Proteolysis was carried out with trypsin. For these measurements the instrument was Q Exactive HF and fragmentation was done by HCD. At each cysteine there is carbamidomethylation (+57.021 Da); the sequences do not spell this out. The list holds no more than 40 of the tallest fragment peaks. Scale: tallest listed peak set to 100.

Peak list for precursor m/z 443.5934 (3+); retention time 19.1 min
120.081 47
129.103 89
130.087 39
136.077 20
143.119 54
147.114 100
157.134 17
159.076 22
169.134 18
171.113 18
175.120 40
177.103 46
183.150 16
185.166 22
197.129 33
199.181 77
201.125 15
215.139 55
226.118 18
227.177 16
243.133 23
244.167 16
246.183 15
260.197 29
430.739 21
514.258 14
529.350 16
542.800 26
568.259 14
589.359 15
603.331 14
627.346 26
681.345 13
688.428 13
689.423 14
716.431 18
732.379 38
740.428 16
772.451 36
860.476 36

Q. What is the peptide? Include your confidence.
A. {"LIEIKEEDVIK": "secure"}

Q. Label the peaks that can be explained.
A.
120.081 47 ?
129.103 89 y1-H2O
130.087 39 y1-NH3
136.077 20 ?
143.119 54 ?
147.114 100 y1
157.134 17 ?
159.076 22 ?
169.134 18 ?
171.113 18 ?
175.120 40 ?
177.103 46 ?
183.150 16 ?
185.166 22 ?
197.129 33 ?
199.181 77 a2
201.125 15 ?
215.139 55 ?
226.118 18 ?
227.177 16 b2
243.133 23 ?
244.167 16 ?
246.183 15 ?
260.197 29 y2
430.739 21 y7^2
514.258 14 ?
529.350 16 ?
542.800 26 y9-H2O^2
568.259 14 ?
589.359 15 ?
603.331 14 y5
627.346 26 ?
681.345 13 ?
688.428 13 ?
689.423 14 ?
716.431 18 ?
732.379 38 y6
740.428 16 ?
772.451 36 ?
860.476 36 y7